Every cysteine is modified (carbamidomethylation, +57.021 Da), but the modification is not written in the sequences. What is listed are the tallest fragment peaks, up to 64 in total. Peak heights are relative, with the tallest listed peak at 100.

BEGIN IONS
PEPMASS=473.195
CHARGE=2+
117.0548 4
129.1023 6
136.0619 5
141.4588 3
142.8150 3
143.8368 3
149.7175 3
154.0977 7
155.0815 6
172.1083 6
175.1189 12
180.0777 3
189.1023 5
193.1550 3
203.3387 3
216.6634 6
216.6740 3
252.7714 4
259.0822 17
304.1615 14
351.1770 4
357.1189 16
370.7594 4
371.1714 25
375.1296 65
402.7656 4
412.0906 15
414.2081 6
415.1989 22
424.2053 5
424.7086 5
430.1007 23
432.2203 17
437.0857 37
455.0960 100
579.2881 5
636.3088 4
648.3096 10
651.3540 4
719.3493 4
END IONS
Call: QAS[Phospho]FQER
Probability: 99%
Mods: phosphorylation on S3; Calculated mass: 944.3753 Da; Protein: Glutamate receptor-interacting protein 1 (GRIP1, Q9Y3R0); Residues: 951-957; Species: Homo sapiens
What each peak is: 175.1189: y1; 304.1615: y2; 432.2203: y3; 579.2881: y4; 414.2081: y3-H2O; 415.1989: y3-NH3; 648.3096: y5-H3PO4; 719.3493: y6-H3PO4; 172.1083: a2; 424.2053: precursor-H3PO4 2+; 424.7086: precursor-H3PO4 2+ M+1

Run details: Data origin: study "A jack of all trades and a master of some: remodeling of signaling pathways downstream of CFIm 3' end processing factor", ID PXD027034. The sample under study is from Homo sapiens. Recorded for this sample: material: cultured cells (cell line). The instrument in this experiment was Q Exactive HF.